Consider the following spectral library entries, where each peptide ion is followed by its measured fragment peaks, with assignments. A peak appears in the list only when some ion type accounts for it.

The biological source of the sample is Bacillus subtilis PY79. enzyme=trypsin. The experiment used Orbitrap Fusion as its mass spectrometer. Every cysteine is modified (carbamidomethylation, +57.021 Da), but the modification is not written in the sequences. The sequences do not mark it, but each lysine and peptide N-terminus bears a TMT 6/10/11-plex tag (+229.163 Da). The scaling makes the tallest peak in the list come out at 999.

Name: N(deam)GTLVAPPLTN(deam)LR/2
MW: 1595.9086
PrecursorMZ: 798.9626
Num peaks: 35
158.093 31 y(1)-NH3
175.119 164 y(1)
183.149 13 PL-CO internal
211.144 14 PL internal
230.171 144 cleaved tag
271.177 69 y(2)-NH3
288.204 999 y(2)
308.197 24 PPL internal
345.198 348 b(1)
385.220 21 y(3)-H2O
386.205 24 y(3)-NH3
402.220 21 b(2)
403.231 68 y(3)
409.246 23 PPLT internal
427.221 22 PLTN(deam) internal
475.273 30 a(3)
485.258 17 b(3)-H2O
503.268 100 b(3)
524.273 106 PPLTN(deam) internal
588.357 108 a(4)
598.343 21 b(4)-H2O
616.353 231 b(4)
687.426 81 a(5)
697.407 17 b(5)-H2O
715.421 282 b(5)
758.464 33 a(6)
768.448 20 b(6)-H2O
786.459 259 b(6)
794.444 37 y(7)-NH3
811.470 59 y(7)
882.507 36 y(8)
981.572 16 y(9)
1234.726 11 y(12)-H2O
1252.731 137 y(12)
1309.729 30 b(11)
Chance of being right: 0.99

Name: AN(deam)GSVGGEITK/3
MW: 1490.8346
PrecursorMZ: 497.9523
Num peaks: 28
102.055 77 E immonium
115.051 41 GG internal
187.072 45 GE internal
197.129 35 IT-H2O internal
215.140 36 IT internal
230.171 339 cleaved tag
244.094 46 GGE internal
273.213 28 a(1)
301.208 46 b(1)
376.277 506 y(1)
416.236 168 b(2)
459.315 39 y(2)-H2O
473.258 87 b(3)
477.325 999 y(2)
532.295 163 a(4)
542.279 179 b(4)-H2O
560.290 521 b(4)
590.410 220 y(3)
631.364 164 a(5)
641.347 51 b(5)-H2O
659.359 159 b(5)
716.380 183 b(6)
745.407 53 a(7)
773.402 327 b(7)
776.474 25 y(5)
833.495 38 y(6)
874.449 244 a(8)
902.444 396 b(8)
Chance of being right: 0.99

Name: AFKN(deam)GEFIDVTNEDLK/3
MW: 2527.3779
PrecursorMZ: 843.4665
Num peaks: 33
120.081 42 F immonium
201.124 21 VT internal
230.171 452 cleaved tag
273.213 50 a(1)
301.208 87 b(1)
376.277 245 y(1)
420.282 24 a(2)
448.277 49 b(2)
489.361 349 y(2)
604.389 112 y(3)
620.362 33 FKN(deam) internal
715.419 32 y(4)-H2O
733.431 91 y(4)
777.542 70 a(3)
805.535 119 b(3)
830.448 21 y(5)-NH3
847.474 110 y(5)
920.562 999 b(4)
948.520 158 y(6)
977.585 42 b(5)
1047.589 74 y(7)
1078.631 141 a(6)
1106.629 302 b(6)
1162.617 80 y(8)
1338.785 46 a(8)
1366.783 62 b(8)
1463.794 22 b(9)-H2O
1481.807 723 b(9)
1552.882 20 a(10)
1580.873 59 b(10)
1608.829 36 y(12)
1663.910 31 b(11)-H2O
2040.034 39 b(14)
Chance of being right: 0.99

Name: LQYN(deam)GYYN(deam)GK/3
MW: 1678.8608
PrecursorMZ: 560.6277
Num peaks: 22
136.076 999 Y immonium
230.171 360 cleaved tag
279.098 30 YN(deam) internal
315.261 50 a(1)
343.255 155 b(1)
376.277 372 y(1)
433.299 514 y(2)
443.320 28 a(2)
471.315 325 b(2)
530.316 46 y(3)-H2O
531.302 26 y(3)-NH3
548.326 598 y(3)
606.384 71 a(3)
617.352 30 b(3)-NH3
634.379 171 b(3)
693.381 30 y(4)-H2O
711.390 215 y(4)
749.406 289 b(4)
778.432 105 a(5)
806.427 583 b(5)
941.496 275 a(6)
969.491 172 b(6)
Chance of being right: 0.99